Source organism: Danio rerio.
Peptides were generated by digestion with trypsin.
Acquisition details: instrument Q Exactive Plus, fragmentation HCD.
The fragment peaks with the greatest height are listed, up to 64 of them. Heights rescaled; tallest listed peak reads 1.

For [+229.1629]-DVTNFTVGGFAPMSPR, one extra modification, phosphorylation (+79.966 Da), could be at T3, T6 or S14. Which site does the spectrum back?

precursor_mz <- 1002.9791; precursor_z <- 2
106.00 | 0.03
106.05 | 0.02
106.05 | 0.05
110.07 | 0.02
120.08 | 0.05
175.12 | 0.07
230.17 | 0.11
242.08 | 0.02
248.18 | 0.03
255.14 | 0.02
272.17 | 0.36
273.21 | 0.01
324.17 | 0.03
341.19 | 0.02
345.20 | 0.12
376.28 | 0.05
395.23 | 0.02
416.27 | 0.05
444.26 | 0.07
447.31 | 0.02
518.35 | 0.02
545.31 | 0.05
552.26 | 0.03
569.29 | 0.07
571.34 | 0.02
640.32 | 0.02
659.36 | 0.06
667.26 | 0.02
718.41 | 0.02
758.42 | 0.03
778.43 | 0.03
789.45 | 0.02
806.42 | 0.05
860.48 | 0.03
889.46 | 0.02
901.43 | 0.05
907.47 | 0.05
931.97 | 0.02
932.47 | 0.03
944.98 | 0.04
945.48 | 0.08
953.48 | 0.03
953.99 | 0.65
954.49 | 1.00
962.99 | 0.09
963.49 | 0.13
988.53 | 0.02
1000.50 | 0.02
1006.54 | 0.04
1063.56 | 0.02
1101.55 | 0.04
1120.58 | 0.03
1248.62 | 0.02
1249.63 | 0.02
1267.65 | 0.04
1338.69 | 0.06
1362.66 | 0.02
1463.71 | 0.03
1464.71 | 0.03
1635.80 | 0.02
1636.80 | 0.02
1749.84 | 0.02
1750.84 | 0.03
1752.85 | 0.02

Placement on S14 fits b6 at 907.47, b7 at 1006.54 and b11 at 1338.69; placement on T6 does not. Checked against b4 at 659.36, b5 at 806.42 and b11 at 1338.69: S14 fits, no fit for T3. It sits on S14: [+229.1629]-DVTNFTVGGFAPMS[+79.9663]PR.

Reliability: confident, 99%
Peak labels: 175.12 (y1) | 272.17 (y2) | 667.26 (y5) | 345.20 (b1) | 444.26 (b2) | 545.31 (b3) | 659.36 (b4) | 806.42 (b5) | 907.47 (b6) | 1006.54 (b7) | 1063.56 (b8) | 1120.58 (b9) | 1267.65 (b10) | 1338.69 (b11) | 255.14 (y2-NH3) | 341.19 (y3-H3PO4) | 569.29 (y5-H3PO4) | 640.32 (y6-H3PO4) | 901.43 (y9-H3PO4) | 1000.50 (y10-H3PO4) | 1101.55 (y11-H3PO4) | 1248.62 (y12-H3PO4) | 1362.66 (y13-H3PO4) | 1463.71 (y14-H3PO4) | 889.46 (b6-H2O) | 988.53 (b7-H2O) | 1635.80 (b14-H3PO4) | 416.27 (a2) | 778.43 (a5) | 953.99 (p-H3PO4++) | 120.08 (imm F) | 230.17 (intact tag) | 954.49 (p-H3PO4++ M+1) | 1249.63 (y12-H3PO4 M+1) | 1464.71 (y14-H3PO4 M+1) | 1636.80 (b14-H3PO4 M+1)